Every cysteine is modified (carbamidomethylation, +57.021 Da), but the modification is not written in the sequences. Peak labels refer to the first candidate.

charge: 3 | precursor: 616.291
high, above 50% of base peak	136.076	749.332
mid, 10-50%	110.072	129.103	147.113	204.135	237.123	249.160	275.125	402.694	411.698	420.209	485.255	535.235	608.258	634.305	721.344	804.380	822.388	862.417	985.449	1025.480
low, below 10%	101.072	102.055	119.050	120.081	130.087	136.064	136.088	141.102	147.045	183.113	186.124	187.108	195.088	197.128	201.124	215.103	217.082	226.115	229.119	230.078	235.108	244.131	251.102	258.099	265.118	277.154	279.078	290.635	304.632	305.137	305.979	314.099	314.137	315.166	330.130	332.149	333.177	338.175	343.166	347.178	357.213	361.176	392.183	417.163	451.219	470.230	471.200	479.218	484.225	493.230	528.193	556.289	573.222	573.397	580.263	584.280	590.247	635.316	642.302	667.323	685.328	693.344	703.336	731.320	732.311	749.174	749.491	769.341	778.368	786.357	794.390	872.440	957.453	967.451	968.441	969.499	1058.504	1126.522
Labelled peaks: {"147.113": "y1 +K", "204.135": "y2 +G", "333.177": "y3 +E", "420.209": "y4 +S", "535.235": "y5 +D", "634.305": "y6 +V", "749.332": "y7 +D", "862.417": "y8 +L", "1025.480": "y9 +Y", "1126.522": "y10 +T", "275.125": "b2 +HH", "332.149": "b3 +G", "479.218": "b4 +F", "608.258": "b5 +E", "304.632": "b5++", "721.344": "b6 +I", "361.176": "b6++", "822.388": "b7 +T", "411.698": "b7++", "985.449": "b8 +Y", "493.230": "b8++", "129.103": "y1-H2O", "130.087": "y1-NH3", "186.124": "y2-H2O", "187.108": "y2-NH3", "315.166": "y3-H2O", "731.320": "y7-H2O", "732.311": "y7-NH3", "778.368": "y14-NH3++", "314.137": "b3-H2O", "590.247": "b5-H2O", "703.336": "b6-H2O", "804.380": "b7-H2O", "402.694": "b7-H2O++", "967.451": "b8-H2O", "484.225": "b8-H2O++", "451.219": "a4", "580.263": "a5", "693.344": "a6", "794.390": "a7", "957.453": "a8", "195.088": "internal HG", "201.124": "internal LD-CO", "215.103": "internal DV", "217.082": "internal SE", "229.119": "internal LD", "237.123": "internal TY-CO", "249.160": "internal YL-CO", "265.118": "internal TY", "277.154": "internal YL", "330.130": "internal DVD", "392.183": "internal YLD", "417.163": "internal DVDS", "471.200": "internal HGFE", "102.055": "E immonium", "110.072": "H immonium", "120.081": "F immonium", "136.076": "Y immonium"}
Match: HHGFEITYLDVDSEGK
Conf.: near certain
Intensity explained: 84%
Bonds covered: 14 of 15
Protein match: Cysteine desulfurase IscS (iscS2, Q18BE4)
Organism: Clostridioides difficile
Neutral mass: 1845.851 Da

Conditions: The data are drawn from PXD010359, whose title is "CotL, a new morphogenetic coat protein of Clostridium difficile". Sampled organism(s): Clostridioides difficile 630. Enzymatic digestion was performed using trypsin. The fragmentation method was HCD, and the measurements were made on Q Exactive HF.